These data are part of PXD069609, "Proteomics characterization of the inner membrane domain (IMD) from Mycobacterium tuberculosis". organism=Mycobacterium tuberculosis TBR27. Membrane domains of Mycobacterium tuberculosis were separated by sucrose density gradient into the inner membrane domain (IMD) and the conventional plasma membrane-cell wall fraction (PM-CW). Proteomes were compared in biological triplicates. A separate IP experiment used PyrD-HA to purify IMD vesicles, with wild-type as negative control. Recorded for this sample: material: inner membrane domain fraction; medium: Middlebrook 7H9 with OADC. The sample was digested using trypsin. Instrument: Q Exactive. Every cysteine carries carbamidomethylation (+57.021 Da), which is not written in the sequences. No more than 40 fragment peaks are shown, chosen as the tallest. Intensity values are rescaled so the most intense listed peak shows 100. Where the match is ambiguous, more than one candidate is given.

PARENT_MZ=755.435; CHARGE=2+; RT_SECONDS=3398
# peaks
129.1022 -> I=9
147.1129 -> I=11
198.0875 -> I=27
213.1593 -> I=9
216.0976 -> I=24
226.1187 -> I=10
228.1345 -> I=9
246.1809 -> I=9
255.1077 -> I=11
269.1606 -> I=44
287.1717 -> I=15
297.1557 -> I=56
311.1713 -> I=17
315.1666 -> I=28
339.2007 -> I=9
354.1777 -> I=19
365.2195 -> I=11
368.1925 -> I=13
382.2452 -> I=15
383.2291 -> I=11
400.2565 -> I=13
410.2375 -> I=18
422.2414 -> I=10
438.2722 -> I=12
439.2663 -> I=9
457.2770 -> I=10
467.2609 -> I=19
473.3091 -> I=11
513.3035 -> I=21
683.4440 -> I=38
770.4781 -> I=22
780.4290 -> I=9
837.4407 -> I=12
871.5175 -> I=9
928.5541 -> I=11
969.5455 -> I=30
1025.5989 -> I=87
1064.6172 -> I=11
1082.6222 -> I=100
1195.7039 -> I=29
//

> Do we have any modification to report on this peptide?
No, none.

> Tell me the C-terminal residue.
Lysine [K].

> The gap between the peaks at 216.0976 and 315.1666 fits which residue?
The peaks are 99.0690 apart, matching valine (V) with residue mass 99.0684.

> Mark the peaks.
- 147.1129: y1
- 246.1809: y2
- 473.3091: y5
- 683.4440: y7
- 770.4781: y8
- 871.5175: y9
- 928.5541: y10
- 1025.5989: y11
- 513.3035: y11^2
- 1082.6222: y12
- 1195.7039: y13
- 216.0976: b3
- 315.1666: b4
- 129.1022: y1-18
- 1064.6172: y12-18
- 198.0875: b3-18
- 297.1557: b4-18
- 410.2375: b5-18
- 467.2609: b6-18
- 287.1717: a4
- 213.1593: internal VL
- 228.1345: internal GAV
- 339.2007: internal PLGA
- 438.2722: internal PLGAV

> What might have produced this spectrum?
GGTVLGPGTSPLGAVVK (0.99)

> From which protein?
Lipid II isoglutaminyl synthase (glutamine-hydrolyzing) subunit GatD (cobB_3, A0A066S0B4), residues 154 to 170; the same sequence is also encoded elsewhere (other genes: 3).

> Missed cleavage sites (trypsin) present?
No missed cleavages.

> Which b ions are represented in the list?
b3 and b4.